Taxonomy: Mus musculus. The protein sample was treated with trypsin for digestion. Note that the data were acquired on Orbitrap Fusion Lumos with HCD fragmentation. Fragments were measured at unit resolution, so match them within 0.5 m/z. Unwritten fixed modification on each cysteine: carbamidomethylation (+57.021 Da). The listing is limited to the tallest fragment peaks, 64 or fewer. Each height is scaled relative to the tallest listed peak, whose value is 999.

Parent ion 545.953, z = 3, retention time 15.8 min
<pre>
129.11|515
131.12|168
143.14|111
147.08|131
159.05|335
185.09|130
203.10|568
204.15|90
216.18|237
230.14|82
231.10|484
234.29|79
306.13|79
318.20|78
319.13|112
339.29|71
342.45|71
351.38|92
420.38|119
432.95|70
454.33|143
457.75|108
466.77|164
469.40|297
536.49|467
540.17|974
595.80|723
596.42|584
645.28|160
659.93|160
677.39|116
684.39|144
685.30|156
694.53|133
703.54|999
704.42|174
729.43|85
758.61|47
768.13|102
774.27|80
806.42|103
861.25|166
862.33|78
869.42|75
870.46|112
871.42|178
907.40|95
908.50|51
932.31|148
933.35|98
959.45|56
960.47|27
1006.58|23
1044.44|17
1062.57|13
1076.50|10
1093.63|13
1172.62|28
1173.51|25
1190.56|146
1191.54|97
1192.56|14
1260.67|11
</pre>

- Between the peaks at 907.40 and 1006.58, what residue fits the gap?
  The gap equals 99.18 and corresponds to valine (V), which has a residue mass of 99.07.

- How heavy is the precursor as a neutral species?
  1634.837 Da = 3 × (m/z − 1.00728).

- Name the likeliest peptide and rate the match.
  TESKPSVTEKEVSSK [0.99]

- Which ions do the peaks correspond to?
  703.54 y13++ | 540.17 parent-H2O+++ | 595.80 y11++ | 203.10 a2 | 129.11 y1-H2O | 231.10 b2 | 469.40 y13+++ | 216.18 y2-H2O | 659.93 y12++ | 1190.56 y11 | 454.33 y8++ | 694.53 y13-H2O++ | 147.08 y1 | 420.38 y4 | 677.39 y6 | 806.42 y7 | 768.13 y14++ | 1191.54 y11 M+1 | 907.40 y8 | 729.43 b7 | 234.29 y2 | 318.20 b3 | 339.29 y6++ | 959.45 b9 | 908.50 y8 M+1 | 1172.62 y11-H2O | 960.47 b9 M+1 | 1173.51 y11-H2O M+1 | 1006.58 y9 | 1093.63 y10

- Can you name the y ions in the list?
  y1, y2, y4, y6, y7, y8, y9, y10, y11, y12, y13 and y14.